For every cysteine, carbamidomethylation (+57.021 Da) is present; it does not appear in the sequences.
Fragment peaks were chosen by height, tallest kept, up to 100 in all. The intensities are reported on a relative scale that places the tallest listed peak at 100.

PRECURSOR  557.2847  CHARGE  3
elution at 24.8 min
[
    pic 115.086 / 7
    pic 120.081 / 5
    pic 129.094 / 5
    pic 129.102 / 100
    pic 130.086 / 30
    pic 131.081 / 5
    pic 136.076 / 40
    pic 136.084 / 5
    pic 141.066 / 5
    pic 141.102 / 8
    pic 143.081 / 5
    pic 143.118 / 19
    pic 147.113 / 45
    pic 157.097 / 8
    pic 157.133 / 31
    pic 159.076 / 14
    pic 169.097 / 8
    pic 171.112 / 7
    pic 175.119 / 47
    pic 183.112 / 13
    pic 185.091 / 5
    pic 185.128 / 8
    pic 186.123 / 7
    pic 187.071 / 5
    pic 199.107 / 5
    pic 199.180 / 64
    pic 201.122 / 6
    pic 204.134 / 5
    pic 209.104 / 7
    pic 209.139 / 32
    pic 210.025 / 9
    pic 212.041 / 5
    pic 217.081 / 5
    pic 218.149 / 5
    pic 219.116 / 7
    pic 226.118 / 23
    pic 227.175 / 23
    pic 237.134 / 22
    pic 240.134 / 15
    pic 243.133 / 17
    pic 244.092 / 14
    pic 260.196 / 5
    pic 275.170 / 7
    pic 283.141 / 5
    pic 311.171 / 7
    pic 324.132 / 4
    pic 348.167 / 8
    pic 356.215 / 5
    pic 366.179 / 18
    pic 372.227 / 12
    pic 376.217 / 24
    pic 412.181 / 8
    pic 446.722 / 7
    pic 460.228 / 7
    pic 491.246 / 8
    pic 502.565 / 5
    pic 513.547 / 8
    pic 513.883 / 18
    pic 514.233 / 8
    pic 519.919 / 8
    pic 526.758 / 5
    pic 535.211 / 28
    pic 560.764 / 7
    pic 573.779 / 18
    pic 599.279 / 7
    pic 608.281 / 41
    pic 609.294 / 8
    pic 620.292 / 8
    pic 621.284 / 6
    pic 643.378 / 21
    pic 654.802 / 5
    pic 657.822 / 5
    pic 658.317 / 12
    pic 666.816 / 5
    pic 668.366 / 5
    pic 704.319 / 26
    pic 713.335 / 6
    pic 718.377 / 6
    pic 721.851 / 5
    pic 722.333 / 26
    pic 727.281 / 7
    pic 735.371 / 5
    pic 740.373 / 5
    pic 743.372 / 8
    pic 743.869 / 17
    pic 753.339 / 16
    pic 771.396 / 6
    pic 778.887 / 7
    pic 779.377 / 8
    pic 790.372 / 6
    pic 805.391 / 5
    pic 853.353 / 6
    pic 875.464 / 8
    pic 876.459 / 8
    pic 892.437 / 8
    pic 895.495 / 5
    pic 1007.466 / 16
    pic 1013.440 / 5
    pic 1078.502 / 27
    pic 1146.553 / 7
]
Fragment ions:
* 147.113 = y1 +K
* 218.149 = y2 +A
* 275.170 = y3 +G
* 376.217 = y4 +T
* 491.246 = y5 +D
* 620.292 = y6 +E
* 805.391 = y8 +GK
* 892.437 = y9 +S
* 446.722 = y9++
* 1007.466 = y10 +D
* 1078.502 = y11 +A
* 608.281 = y12++ +H
* 657.822 = y13++ +V
* 722.333 = y14++ +E
* 778.887 = y15++ +L
* 227.175 = b2 +LL
* 356.215 = b3 +E
* 129.102 = y1-H2O
* 130.086 = y1-NH3
* 201.122 = y2-NH3
* 366.179 = y7-NH3++
* 599.279 = y12-H2O++
* 713.335 = y14-H2O++
* 199.180 = a2
* 324.132 = int HAD
Plausible peptides:
  LLEVHADSGKEDTGAK | 99%
Mods: none
Chemical formula: C70H116N20O27
Monoisotopic mass: 1668.8319 Da
Explained intensity: 39%
Bond coverage: 14 of 15
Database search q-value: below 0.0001
From protein: Small ribosomal subunit protein eS1 (PANT1444_LOCUS15629, A0A7S0HQA3)
Order not fixed by the main ion series: G9-K10

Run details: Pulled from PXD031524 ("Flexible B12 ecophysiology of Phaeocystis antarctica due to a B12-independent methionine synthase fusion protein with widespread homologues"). Organism(s): Phaeocystis antarctica. The proteins were cleaved with trypsin. Data acquired on Q Exactive.